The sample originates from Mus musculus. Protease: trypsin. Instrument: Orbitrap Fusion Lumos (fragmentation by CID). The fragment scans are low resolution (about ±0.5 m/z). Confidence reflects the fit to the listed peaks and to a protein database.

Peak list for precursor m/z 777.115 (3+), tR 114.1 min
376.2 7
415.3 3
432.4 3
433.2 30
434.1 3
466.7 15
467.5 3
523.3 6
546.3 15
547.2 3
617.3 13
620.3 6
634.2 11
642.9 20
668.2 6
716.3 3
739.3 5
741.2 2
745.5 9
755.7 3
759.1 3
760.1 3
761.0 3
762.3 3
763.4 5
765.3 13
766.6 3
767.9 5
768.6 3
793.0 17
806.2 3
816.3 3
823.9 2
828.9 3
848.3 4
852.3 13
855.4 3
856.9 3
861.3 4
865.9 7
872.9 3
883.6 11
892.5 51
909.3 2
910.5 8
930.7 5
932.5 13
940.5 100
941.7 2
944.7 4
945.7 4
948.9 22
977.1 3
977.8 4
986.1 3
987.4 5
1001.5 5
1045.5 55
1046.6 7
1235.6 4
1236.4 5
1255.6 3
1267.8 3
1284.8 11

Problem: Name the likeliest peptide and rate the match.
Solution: (+229.16)-DFQLQALPLSGNAQALGK(+229.16)
ID confidence: 99%

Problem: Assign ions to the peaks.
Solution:
* 376.2 = y1
* 415.3 = y2-18
* 433.2 = y2
* 434.1 = y2 isotope
* 466.7 = b6(2+)
* 546.3 = y3
* 547.2 = y3 isotope
* 617.3 = y4
* 620.3 = b3
* 642.9 = y11(2+)
* 745.5 = y5
* 793.0 = b13(2+)
* 855.4 = y15(2+)
* 856.9 = b14(2+)
* 883.6 = b15-18(2+)
* 892.5 = b15(2+)
* 910.5 = y16-18(2+)
* 932.5 = b6
* 940.5 = b16-18(2+)
* 948.9 = b16(2+)
* 1045.5 = b7
* 1046.6 = b7 isotope
* 1255.6 = b9
* 1284.8 = y11

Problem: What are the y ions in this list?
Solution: y1, y2, y3, y4, y5, y11 and y15.